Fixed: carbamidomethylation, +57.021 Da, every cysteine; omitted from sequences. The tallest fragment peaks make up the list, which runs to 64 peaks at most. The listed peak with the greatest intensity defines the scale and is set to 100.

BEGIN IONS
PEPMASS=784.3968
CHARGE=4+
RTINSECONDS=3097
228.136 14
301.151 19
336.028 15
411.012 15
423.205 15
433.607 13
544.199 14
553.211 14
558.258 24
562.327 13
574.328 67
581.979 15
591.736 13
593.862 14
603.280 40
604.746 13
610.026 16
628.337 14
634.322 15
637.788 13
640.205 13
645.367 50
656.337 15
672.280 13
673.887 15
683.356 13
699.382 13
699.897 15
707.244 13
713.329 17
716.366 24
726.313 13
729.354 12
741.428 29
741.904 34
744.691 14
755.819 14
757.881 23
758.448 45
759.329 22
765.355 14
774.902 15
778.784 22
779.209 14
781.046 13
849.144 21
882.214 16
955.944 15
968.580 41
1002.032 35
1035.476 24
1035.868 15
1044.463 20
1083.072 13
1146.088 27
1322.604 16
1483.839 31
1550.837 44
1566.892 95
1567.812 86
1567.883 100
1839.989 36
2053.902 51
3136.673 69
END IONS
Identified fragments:
y5+	574.33
y6+	645.37
y7+	758.45
y9+	968.58
y16+	1839.99
y17++	1002.03
b6+	603.28
b7+	716.37
b18+	2053.90
y6-NH3+	628.34
y7-NH3+	741.43
Leading candidate: MVDSGIIEESAYYESLHELPLIANTIAR, highly likely, 90%
Chemical formula: C139H220N34O46S
Theoretical neutral mass: 3133.5642 Da
Explained intensity: 27%
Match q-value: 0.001
Organism: Escherichia coli
Precursor neutral mass: 3133.558 Da
Peptide ends: one end was not made by the enzyme

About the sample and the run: The study covers Saccharomyces cerevisiae and Escherichia coli str. K-12 substr. W3110. Protein digestion was performed with trypsin. What were the spectra measured on? Bruker Daltonics timsTOF series.